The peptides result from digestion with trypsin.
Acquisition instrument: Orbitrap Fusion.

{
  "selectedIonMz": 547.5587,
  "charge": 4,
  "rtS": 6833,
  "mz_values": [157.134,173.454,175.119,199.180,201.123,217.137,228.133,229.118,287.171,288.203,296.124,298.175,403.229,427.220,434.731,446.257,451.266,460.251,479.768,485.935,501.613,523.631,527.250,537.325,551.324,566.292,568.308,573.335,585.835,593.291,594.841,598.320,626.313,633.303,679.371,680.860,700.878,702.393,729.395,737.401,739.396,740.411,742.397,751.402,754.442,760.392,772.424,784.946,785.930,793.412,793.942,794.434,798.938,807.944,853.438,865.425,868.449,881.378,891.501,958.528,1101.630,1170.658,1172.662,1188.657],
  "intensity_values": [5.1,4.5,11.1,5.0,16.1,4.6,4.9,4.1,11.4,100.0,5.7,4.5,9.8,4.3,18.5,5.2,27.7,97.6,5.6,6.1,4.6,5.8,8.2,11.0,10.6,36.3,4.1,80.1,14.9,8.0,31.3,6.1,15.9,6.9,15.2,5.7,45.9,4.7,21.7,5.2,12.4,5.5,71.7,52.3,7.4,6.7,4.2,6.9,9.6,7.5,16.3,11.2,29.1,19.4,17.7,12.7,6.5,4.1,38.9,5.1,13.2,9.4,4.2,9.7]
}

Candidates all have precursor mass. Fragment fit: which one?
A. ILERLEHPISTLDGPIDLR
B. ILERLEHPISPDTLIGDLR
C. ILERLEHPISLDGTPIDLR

Option: B; peptide: ILERLEHPISPDTLIGDLR. Tally of matched b and y ions: 10 for A, 15 for B and 11 for C.

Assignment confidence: very strong
Annotation:
175.119 y1
199.180 a2
201.123 int(IS)
229.118 int(DL)
287.171 y5(2+)
288.203 y2
298.175 int(PIS)
403.229 y3
427.220 int(PDTL)
446.257 b7(2+)
460.251 y4
551.324 b9(2+)
573.335 y5
585.835 b10-H2O(2+)
594.841 b10(2+)
700.878 b12(2+)
742.397 b13-H2O(2+)
751.402 b13(2+)
754.442 b6
798.938 b14-H2O(2+)
807.944 b14(2+)
891.501 b7
1101.630 b9
1170.658 b10-H2O